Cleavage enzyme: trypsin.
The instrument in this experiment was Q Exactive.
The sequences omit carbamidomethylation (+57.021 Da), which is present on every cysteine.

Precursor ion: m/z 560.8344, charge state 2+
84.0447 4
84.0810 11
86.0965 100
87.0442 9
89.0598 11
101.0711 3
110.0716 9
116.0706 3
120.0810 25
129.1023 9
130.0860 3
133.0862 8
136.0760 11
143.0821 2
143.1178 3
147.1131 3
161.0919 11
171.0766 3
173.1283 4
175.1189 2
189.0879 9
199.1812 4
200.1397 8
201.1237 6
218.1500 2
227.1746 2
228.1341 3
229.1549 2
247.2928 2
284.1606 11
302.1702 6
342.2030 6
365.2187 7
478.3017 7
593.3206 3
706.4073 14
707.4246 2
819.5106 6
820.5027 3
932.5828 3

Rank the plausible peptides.
TSLILDIFAK [high, 99%]

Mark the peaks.
imm(L/I) at 86.10, imm(F) at 120.08, y6 at 706.41, a2 at 161.09, b3-H2O at 284.16, imm(K-NH3) at 84.08, y1-H2O at 129.10, b2 at 189.09, y2-H2O at 200.14, y4 at 478.30, y3 at 365.22, y2-NH3 at 201.12, int. ILD at 342.20, b3 at 302.17, y7 at 819.51, int. LI-CO at 199.18, y8 at 932.58, b2-H2O at 171.08, y1 at 147.11, y5 at 593.32, y1-NH3 at 130.09, y2 at 218.15, int. LI at 227.17

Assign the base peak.
What appears at m/z 86.0965 is imm(L/I), namely the immonium ion of leucine or isoleucine.

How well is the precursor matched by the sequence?
Calculated m/z: 560.8343; error: +0.3 ppm.